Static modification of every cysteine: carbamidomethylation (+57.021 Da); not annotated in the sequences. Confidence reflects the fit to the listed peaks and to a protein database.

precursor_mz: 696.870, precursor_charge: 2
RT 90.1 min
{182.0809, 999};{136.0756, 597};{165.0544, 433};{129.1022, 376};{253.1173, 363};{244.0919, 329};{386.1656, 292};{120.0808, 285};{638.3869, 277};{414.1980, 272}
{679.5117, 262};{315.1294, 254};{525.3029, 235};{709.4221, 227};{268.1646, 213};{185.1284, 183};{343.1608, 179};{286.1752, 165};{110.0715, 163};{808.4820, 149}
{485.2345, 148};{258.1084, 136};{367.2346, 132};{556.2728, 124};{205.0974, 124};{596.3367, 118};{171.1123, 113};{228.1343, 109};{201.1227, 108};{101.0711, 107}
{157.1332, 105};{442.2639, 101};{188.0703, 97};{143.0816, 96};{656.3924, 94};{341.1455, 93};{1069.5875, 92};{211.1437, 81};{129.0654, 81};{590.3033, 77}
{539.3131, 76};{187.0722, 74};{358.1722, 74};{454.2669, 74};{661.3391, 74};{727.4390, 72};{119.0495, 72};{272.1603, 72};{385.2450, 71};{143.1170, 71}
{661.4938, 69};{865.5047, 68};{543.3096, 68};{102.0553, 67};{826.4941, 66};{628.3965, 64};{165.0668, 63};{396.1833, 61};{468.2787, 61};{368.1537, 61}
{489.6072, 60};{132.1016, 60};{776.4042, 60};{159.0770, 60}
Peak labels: 182.08 y(1) +Y, 253.12 y(2) +A, 185.13 b(2) +LA, 286.18 b(3) +T, 385.25 b(4) +V, 543.31 b(6) +TG, 656.39 b(7) +I, 727.44 b(8) +A, 826.49 b(9) +V, 1069.59 b(12) +GAD, 268.16 b(3)-H2O, 367.23 b(4)-H2O, 468.28 b(5)-H2O, 525.30 b(6)-H2O, 638.39 b(7)-H2O, 709.42 b(8)-H2O, 808.48 b(9)-H2O, 865.50 b(10)-H2O, 157.13 a(2), 101.07 internal GA-CO, 129.07 internal GA, 143.08 internal AA, 143.12 internal GI-CO, 159.08 internal TG, 171.11 internal GI, 187.07 internal AD, 201.12 internal TV, 228.13 internal AVG, 244.09 internal GAD, 258.11 internal ADA, 272.16 internal ATV, 315.13 internal GADA, 343.16 internal VGAD, 136.08 imm(Y)
Top hit: LATVTGIAVGADAAY, 0.99
Formula: C62H101N15O21 | Theoretical neutral mass: 1391.7296 Da | Bonds covered: 10 of 14 | Protein match: ATP-dependent 6-phosphofructokinase, liver type (PFKL, P17858) | Protein positions: 579-593 | Protein's organism: Homo sapiens | Residues whose order the peaks leave open: L1-A2, T5-G6, G10-D12

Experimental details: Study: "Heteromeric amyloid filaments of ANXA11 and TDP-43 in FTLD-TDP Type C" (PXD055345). The sample is from Homo sapiens. Sample conditions: material: prefrontal cortex, sarkosyl-insoluble filament extract; clinical group: FTLD-TDP type C; extract: sarkosyl-insoluble, chymotrypsin digest; fraction: 5. Digestion protease: chymotrypsin. MS instrument: Q Exactive Plus | fragmentation: HCD.